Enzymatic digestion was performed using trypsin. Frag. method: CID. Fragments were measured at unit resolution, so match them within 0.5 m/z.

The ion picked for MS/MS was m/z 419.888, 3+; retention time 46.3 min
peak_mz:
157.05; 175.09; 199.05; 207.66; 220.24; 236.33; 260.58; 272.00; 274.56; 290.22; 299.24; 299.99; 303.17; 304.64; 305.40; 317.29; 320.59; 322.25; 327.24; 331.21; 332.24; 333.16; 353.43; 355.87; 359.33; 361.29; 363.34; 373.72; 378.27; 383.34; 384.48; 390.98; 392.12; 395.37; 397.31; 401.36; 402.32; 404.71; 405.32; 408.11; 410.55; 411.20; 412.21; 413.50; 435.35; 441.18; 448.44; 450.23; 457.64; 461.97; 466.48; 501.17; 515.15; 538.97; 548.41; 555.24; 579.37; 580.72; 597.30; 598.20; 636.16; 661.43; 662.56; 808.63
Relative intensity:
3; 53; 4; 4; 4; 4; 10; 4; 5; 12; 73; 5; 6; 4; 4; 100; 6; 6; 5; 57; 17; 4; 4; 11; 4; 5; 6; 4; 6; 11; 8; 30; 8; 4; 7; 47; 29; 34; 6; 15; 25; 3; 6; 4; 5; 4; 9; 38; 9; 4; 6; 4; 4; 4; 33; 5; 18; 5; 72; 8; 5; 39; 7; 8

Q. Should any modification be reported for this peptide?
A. No, nothing to report.

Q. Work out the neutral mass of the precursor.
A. That works out to 1256.642 Da: (m/z − 1.00728) × 3.

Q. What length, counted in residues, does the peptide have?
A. 10 amino acid residues.

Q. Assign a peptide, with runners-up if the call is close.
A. YRDLLFSTDK (confidence 99%)

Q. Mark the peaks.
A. 290.22 [y5-H2O++], 299.24 [y5++], 303.17 [b2-NH3], 331.21 [b5++], 355.87 [y6++], 363.34 [y3], 404.71 [b6++], 435.35 [b3], 448.44 [b7++], 450.23 [y4], 579.37 [y5-H2O], 597.30 [y5], 598.20 [y5 isotope], 661.43 [b5], 662.56 [b5 isotope], 808.63 [b6]

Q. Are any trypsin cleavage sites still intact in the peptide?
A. Yes, 1; the enzyme did not cut after R2.